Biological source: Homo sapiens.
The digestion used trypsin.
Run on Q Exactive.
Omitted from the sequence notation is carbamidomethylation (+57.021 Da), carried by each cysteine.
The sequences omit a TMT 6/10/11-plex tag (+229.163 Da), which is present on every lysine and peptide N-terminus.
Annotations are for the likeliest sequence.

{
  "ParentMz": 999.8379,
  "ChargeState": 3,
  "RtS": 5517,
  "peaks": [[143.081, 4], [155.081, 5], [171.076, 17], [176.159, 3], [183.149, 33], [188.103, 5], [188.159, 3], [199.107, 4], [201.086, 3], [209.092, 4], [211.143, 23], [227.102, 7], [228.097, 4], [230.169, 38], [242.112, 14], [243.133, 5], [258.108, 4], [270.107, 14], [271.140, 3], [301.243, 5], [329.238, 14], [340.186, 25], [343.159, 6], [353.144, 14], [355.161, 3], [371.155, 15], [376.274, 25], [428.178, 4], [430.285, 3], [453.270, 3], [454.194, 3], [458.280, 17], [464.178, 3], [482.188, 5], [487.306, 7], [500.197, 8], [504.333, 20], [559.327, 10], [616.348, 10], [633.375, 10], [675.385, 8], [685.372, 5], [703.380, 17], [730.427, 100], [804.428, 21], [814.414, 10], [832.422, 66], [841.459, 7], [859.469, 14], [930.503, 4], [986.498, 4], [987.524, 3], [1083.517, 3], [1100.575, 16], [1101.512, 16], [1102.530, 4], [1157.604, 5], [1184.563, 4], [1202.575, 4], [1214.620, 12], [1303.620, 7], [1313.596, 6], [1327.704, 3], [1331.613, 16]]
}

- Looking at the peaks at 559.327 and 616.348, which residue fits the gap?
  A difference of 57.021 is observed; it matches glycine (G), residue mass 57.021.

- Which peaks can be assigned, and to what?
  * 376.27 = y(1)
* 504.33 = y(2)
* 633.38 = y(3)
* 730.43 = y(4)
* 859.47 = y(5)
* 930.50 = y(6)
* 987.52 = y(7)
* 1100.58 = y(8)
* 1157.60 = y(9)
* 1214.62 = y(10)
* 1327.70 = y(11)
* 329.24 = b(1)
* 458.28 = b(2)
* 559.33 = b(3)
* 616.35 = b(4)
* 703.38 = b(5)
* 832.42 = b(6)
* 986.50 = b(8)
* 1202.58 = b(10)
* 1331.61 = b(11)
* 487.31 = y(2)-NH3
* 841.46 = y(5)-H2O
* 685.37 = b(5)-H2O
* 814.41 = b(6)-H2O
* 1083.52 = b(9)-H2O
* 1184.56 = b(10)-H2O
* 1313.60 = b(11)-H2O
* 301.24 = a(1)
* 430.29 = a(2)
* 675.39 = a(5)
* 804.43 = a(6)
* 1303.62 = a(11)
* 143.08 = internal GP[Oxidation]-CO
* 155.08 = internal PG
* 171.08 = internal GP[Oxidation]
* 183.15 = internal PL-CO
* 199.11 = internal EP-CO
* 201.09 = internal AE
* 209.09 = internal EP-H2O
* 211.14 = internal PL
* 227.10 = internal EP
* 228.10 = internal GGP[Oxidation]
* 242.11 = internal P[Oxidation]GA
* 243.13 = internal LE
* 258.11 = internal EQ
* 270.11 = internal PGD
* 340.19 = internal EPL
* 355.16 = internal PEQ
* 371.16 = internal GSEP
* 453.27 = internal PLEL
* 500.20 = internal PGDTE
* 230.17 = whole tag

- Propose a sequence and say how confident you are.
  - VETGSEPGDTEPLELGGP[Oxidation]GAEPEQK	probable, 90%

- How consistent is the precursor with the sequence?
  m/z (calc) = 999.8362; error = +1.7 ppm.

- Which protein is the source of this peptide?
  Hypoxia up-regulated protein 1 (HYOU1, Q9Y4L1), residues 960 to 984.

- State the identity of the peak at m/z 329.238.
  m/z 329.238 is b(1): the first residue (V), charge 1+.

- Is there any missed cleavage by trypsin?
  None were missed.